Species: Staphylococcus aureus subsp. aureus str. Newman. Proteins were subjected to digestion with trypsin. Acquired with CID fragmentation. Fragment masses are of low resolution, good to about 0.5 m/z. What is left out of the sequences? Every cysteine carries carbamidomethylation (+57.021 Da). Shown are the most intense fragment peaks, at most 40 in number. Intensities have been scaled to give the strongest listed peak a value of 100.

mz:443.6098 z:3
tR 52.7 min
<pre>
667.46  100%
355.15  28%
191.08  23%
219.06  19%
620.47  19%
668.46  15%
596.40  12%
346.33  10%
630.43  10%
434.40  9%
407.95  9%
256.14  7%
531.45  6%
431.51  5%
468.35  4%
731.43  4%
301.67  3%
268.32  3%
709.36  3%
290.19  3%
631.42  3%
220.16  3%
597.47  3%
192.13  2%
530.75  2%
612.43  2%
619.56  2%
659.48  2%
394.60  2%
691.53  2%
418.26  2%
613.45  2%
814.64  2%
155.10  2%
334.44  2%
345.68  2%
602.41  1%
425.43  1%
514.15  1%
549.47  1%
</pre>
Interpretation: K[+8.0142]VLISAPATGDLK[+8.0142] - 99%
Modifications: a heavy SILAC label on K1 and a heavy SILAC label on K13
Elemental formula: C47[13C]12H105N11[15N]4O18
Calculated mass: 1327.8046 Da
Matched intensity: 29%
Bonds covered: 3 of 12
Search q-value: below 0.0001
Observed mass: 1327.808 Da
Fragment annotation: 355.15 is y7(2+), 219.06 is b2-17, 620.47 is b6, 346.33 is y7-18(2+), 434.40 is y9(2+) or a4, 268.32 is y2, 709.36 is y7, 612.43 is y6